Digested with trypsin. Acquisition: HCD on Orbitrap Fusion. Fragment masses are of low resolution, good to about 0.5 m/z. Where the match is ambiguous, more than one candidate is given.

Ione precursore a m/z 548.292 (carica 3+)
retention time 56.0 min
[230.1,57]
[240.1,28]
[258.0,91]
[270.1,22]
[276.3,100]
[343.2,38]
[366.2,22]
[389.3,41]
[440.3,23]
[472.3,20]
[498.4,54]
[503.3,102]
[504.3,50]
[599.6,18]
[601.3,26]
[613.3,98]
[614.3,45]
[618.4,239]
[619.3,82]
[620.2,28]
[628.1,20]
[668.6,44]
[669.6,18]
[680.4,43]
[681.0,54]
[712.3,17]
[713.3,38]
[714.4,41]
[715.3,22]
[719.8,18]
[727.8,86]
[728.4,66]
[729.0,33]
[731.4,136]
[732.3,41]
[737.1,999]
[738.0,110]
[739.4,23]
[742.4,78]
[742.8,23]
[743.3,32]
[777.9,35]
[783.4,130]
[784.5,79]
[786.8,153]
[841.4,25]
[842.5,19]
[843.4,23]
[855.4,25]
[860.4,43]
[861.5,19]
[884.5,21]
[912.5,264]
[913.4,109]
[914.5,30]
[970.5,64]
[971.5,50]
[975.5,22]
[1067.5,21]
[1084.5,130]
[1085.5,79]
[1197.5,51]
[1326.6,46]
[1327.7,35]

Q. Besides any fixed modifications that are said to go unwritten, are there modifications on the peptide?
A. No modification to report.

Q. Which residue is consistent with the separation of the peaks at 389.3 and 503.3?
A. The residue mass of asparagine (N) is 114.0, which matches the gap of 114.0.

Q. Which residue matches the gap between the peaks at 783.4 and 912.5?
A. The distance between the peaks is 129.1, which fits the residue mass of glutamate (E), 129.0.

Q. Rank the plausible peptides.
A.
  AVIRLDDELDNIEK | 99%

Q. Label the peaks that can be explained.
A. 276.3 -> y2 | 389.3 -> y3 | 503.3 -> y4 | 618.4 -> y5 | 731.4 -> y6 | 366.2 -> y6++ | 860.4 -> y7 | 975.5 -> y8 | 680.4 -> y11++ | 737.1 -> y12++ | 786.8 -> y13++ | 440.3 -> b4 | 783.4 -> b7 | 912.5 -> b8 | 601.3 -> y5-NH3 | 713.3 -> y6-H2O | 714.4 -> y6-NH3 | 843.4 -> y7-NH3 | 727.8 -> y12-H2O++ | 619.3 -> y5 isotope | 715.3 -> y6-NH3 isotope | 732.3 -> y6 isotope | 784.5 -> b7 isotope | 861.5 -> y7 isotope | 913.4 -> b8 isotope